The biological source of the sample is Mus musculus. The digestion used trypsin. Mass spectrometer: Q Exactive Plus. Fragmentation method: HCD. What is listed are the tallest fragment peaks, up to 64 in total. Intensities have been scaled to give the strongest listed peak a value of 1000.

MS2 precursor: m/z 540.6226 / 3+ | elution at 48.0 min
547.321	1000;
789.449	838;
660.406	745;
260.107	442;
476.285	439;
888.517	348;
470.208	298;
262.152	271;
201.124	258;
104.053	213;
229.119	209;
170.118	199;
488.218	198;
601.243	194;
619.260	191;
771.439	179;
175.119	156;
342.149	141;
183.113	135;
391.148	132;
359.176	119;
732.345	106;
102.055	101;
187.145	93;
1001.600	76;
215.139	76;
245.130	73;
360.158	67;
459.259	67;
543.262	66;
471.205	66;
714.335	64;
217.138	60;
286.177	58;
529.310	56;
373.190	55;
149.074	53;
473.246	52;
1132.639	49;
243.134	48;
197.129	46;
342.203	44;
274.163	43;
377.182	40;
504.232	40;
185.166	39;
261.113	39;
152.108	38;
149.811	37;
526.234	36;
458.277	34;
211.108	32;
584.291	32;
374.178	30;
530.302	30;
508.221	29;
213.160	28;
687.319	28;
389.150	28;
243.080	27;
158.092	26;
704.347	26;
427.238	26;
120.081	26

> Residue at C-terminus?
R (arginine).

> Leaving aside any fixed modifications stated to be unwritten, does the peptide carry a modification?
Yes. What should be reported: hydroxyisobutyrylation on K11.

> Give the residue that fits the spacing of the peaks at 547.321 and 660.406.
Subtraction gives 113.085, which matches the residue mass of leucine or isoleucine (L/I) (113.084).

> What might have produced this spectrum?
EVMQMLVELAK[hydroxyisobutyryl]SR (90%)

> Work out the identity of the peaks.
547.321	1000 [y4];
789.449	838 [y6];
660.406	745 [y5];
260.107	442 [MQ internal];
476.285	439 [y3];
888.517	348 [y7];
470.208	298 [b4-H2O];
262.152	271 [y2];
201.124	258 [a2];
104.053	213 [immonium M];
229.119	209 [b2];
170.118	199 [?];
488.218	198 [b4];
601.243	194 [b5-H2O];
619.260	191 [b5];
771.439	179 [y6-H2O];
175.119	156 [y1];
342.149	141 [b3-H2O];
183.113	135 [?];
391.148	132 [MQM internal];
359.176	119 [VMQ internal];
732.345	106 [b6];
102.055	101 [a1];
187.145	93 [?];
1001.600	76 [y8];
215.139	76 [EL-CO internal];
245.130	73 [?];
360.158	67 [b3];
459.259	67 [y3-NH3];
543.262	66 [?];
471.205	66 [?];
714.335	64 [b6-H2O];
217.138	60 [?];
286.177	58 [AK[hydroxyisobutyryl] internal];
529.310	56 [y4-H2O];
373.190	55 [QML internal];
149.074	53 [?];
473.246	52 [MLVE internal];
1132.639	49 [y9];
243.134	48 [EL internal];
197.129	46 [?];
342.203	44 [LVE internal];
274.163	43 [y4++];
377.182	40 [?];
504.232	40 [MQML internal];
185.166	39 [LV-CO internal];
261.113	39 [?];
152.108	38 [?];
149.811	37 [?];
526.234	36 [?];
458.277	34 [y3-H2O];
211.108	32 [b2-H2O];
584.291	32 [?];
374.178	30 [?];
530.302	30 [?];
508.221	29 [?];
213.160	28 [LV internal];
687.319	28 [?];
389.150	28 [?];
243.080	27 [?];
158.092	26 [y1-NH3];
704.347	26 [a6];
427.238	26 [?];
120.081	26 [?]

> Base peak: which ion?
That's y4 at m/z 547.321, in other words the last 4 residues (AKSR), charge 1+.

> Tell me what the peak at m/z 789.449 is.
m/z 789.449 is identified as y6, representing the last 6 residues (ELAKSR), charge 1+.